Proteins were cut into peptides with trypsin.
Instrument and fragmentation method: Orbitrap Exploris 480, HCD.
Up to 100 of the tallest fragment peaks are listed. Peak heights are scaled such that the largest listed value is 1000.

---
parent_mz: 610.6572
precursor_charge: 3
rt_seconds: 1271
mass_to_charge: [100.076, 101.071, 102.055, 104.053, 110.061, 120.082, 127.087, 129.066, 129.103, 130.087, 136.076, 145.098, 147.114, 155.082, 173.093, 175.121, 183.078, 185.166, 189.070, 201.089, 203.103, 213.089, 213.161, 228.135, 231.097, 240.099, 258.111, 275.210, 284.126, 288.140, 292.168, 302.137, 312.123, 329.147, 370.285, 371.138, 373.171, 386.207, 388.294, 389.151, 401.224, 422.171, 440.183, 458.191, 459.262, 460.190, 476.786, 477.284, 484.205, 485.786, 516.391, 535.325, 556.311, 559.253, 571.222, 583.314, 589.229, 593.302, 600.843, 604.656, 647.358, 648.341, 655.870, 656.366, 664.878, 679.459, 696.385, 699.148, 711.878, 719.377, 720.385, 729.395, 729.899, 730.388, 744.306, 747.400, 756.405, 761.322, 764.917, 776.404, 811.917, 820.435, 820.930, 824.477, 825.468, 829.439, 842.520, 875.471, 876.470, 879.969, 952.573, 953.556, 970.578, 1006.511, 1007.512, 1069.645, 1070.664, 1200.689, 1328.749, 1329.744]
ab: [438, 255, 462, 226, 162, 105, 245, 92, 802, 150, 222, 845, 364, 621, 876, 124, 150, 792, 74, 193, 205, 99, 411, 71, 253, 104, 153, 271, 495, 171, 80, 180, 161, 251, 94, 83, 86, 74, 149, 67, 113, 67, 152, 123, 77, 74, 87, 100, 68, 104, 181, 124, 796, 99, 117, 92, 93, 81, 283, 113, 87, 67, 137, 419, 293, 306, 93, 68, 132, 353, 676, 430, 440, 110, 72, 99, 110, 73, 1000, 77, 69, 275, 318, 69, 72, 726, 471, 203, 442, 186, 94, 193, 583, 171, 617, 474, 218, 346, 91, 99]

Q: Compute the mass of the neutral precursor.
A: By the relation M = (m/z − 1.00728) × 3, M is 1828.950 Da.

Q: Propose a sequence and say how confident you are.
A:
#1 ATEAEQMVQYYKLKK, 0.99

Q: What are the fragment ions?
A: 764.917: y12++, 173.093: b2+, 145.098: a2+, 129.103: y1-H2O+, 829.439: y13++, 155.082: b2-H2O+, 970.578: y7+, 284.126: b3-H2O+, 1069.645: y8+, 842.520: y6+, 102.055: immonium E, 729.899: y11++ 13C, 729.395: y11++, 656.366: y10-NH3++, 147.114: y1+, 1200.689: y9+, 820.930: y13-NH3++, 679.459: y5+, 664.878: y10++, 600.843: y9++, 820.435: y13-H2O++, 275.210: y2+, 101.071: immonium Q, 231.097: internal TE, 329.147: internal AEQ, 104.053: immonium M, 136.076: immonium Y, 203.103: internal TE-CO, 953.556: y7-NH3+, 201.089: internal EA, 879.969: y14++, 516.391: y4+, 302.137: b3+, 258.111: internal EQ, 130.087: y1-NH3+, 183.078: internal EA-H2O, 388.294: y3+, 535.325: y8++, 458.191: internal EAEQ, 604.656: p-H2O+++, 756.405: y12-NH3++, 240.099: internal EQ-H2O, 477.284: y7-NH3++, 1329.744: y10+ 13C, 213.089: internal TE-H2O, 370.285: y3-H2O+, 1328.749: y10+, 373.171: b4+, 371.138: internal EQM-H2O, 292.168: internal YK, 460.190: internal AEQM, 761.322: b7+, 228.135: internal VQ, 484.205: b5-H2O+, 389.151: internal EQM
Probably co-isolated: VIMGVYPPSAGK, charge 2, m/z 609.83; its peaks: 213.161: b2+, 401.224: b4+, 459.262: y5+, 556.311: y6+, 719.377: y7+, 875.471: y9+, 1006.511: y10+